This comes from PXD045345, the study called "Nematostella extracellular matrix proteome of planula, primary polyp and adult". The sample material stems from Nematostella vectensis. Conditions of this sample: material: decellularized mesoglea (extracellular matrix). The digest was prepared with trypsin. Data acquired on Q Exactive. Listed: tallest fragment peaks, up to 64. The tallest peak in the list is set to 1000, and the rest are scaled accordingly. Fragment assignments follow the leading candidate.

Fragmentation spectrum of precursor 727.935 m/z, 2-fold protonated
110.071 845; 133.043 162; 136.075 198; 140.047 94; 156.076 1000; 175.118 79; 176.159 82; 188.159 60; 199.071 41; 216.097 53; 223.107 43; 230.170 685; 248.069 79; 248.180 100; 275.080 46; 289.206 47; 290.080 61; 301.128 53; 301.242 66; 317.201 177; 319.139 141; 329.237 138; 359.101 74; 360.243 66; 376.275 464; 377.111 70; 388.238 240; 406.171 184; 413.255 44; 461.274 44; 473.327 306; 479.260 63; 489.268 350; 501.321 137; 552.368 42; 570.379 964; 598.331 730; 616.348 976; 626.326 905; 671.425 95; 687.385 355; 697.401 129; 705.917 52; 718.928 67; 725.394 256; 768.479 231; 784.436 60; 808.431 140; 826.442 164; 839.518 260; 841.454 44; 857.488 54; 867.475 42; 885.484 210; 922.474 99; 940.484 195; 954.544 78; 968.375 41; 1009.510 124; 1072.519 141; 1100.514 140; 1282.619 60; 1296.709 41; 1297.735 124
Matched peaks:
- 376.28: y1
- 473.33: y2
- 570.38: y3
- 671.43: y4
- 768.48: y5
- 839.52: y6
- 954.54: y7
- 317.20: b1
- 388.24: b2
- 501.32: b3
- 616.35: b4
- 687.39: b5
- 784.44: b6
- 885.48: b7
- 552.37: y3-H2O
- 867.48: b7-H2O
- 289.21: a1
- 360.24: a2
- 857.49: a7
- 718.93: parent-H2O++
- 230.17: whole tag
Proposed sequence: (+229.16)-SALDAPTPPK(+229.16) (confidence 0.99)
Chemical formula: C60[13C]8H113N13[15N]2O19
Monoisotopic mass: 1453.8546 Da
Matched intensity: 42%
Bond coverage: 9 of 9
Species: Nematostella vectensis
Observed mass: 1453.855 Da